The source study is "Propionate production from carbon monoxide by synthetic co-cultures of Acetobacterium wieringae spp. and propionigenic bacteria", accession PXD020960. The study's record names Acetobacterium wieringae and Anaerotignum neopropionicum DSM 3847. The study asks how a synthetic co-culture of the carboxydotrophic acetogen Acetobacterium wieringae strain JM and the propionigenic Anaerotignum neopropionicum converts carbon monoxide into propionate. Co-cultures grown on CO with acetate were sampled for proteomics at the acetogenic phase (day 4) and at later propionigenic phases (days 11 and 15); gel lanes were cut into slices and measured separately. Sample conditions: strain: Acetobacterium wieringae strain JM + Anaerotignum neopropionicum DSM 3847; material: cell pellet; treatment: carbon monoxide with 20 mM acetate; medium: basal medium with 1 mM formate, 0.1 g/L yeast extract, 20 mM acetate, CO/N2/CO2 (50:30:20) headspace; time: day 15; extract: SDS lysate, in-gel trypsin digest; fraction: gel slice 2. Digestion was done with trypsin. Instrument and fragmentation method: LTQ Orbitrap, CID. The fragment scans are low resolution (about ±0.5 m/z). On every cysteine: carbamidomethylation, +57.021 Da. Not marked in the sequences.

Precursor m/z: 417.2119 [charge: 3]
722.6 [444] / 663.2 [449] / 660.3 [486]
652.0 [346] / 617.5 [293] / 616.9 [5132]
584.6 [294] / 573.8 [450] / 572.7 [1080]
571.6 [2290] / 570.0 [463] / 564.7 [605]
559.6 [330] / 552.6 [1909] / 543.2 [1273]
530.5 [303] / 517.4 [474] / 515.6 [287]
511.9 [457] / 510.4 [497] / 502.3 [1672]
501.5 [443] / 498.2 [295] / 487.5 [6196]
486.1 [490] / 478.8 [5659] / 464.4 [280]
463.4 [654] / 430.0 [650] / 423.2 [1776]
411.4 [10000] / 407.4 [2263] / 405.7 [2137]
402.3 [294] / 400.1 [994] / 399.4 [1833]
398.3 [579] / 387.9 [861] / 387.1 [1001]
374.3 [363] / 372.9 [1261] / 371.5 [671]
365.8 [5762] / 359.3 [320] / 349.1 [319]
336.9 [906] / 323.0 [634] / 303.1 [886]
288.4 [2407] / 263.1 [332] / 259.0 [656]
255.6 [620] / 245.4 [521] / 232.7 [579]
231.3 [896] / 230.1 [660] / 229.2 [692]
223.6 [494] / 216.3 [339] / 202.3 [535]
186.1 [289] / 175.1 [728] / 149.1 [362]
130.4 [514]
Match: QFEDGYHIIK (almost certain, 99%)
PTMs: none | Monoisotopic mass: 1248.6139 Da | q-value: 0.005
Fragment ions:
365.8  y6^2
387.1  b3-H2O
411.4  p-H2O^3
423.2  y7^2
478.8  y8-H2O^2
487.5  y8^2 or b8-NH3^2
502.3  b4-H2O
510.4  y4